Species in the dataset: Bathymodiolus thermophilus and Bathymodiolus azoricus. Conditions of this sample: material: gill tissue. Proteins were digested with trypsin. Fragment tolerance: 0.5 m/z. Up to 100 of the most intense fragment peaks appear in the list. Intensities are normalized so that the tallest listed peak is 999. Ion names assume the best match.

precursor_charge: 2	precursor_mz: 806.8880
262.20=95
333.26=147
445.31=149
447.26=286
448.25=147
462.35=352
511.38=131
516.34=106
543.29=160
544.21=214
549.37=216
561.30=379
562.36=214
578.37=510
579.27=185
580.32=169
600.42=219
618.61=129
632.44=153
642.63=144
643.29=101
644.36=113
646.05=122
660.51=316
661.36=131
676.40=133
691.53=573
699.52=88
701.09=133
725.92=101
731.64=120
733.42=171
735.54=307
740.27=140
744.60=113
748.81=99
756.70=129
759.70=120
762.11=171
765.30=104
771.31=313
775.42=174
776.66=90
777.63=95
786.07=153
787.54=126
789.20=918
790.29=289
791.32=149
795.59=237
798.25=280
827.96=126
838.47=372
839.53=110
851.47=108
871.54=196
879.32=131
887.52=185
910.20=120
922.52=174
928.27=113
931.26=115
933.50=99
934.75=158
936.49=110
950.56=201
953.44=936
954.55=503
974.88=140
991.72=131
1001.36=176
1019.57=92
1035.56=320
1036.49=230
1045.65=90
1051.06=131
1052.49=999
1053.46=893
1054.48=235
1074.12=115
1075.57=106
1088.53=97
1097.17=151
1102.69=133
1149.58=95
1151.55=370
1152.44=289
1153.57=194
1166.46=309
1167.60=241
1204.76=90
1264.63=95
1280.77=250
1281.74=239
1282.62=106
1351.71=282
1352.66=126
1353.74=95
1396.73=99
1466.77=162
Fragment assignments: {"y4": 447.26, "y5 +M": 578.37, "y6 +L": 691.53, "y7 +F": 838.47, "y8 +D": 953.44, "y9 +V": 1052.49, "y10 +V": 1151.55, "y12 +AE": 1351.71, "y12^2+": 676.40, "b2 +NF": 262.20, "b4 +AE": 462.35, "b5 +V": 561.30, "b6 +V": 660.51, "b7 +D": 775.42, "b8 +F": 922.52, "b9 +L": 1035.56, "b10 +M": 1166.46, "b13 +NDA": 1466.77, "y8-NH3": 936.49, "b4-NH3": 445.31, "b5-H2O": 543.29, "b5-NH3": 544.21, "b6-NH3": 643.29, "b10-NH3": 1149.58, "a6": 632.44, "y3 or b3": 333.26, "y11 or b11": 1280.77, "precursor-H2O^2+": 798.25, "y5 isotope": 579.27, "b6 isotope": 661.36, "y7 isotope": 839.53, "y8 isotope": 954.55, "b9 isotope": 1036.49, "y10 isotope": 1152.44, "b10 isotope": 1167.60, "y12 isotope": 1352.66}
Peptide matches:
1. NFAEVVDFLMNDAK - confident, 99%
PTMs: none; Formula: C72H109N17O23S; Theoretical neutral mass: 1611.7603 Da; Explained intensity: 49%; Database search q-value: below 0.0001; Precursor neutral mass: 1611.761 Da; Residues whose order the peaks leave open: N1-F2, A3-E4, N11-A13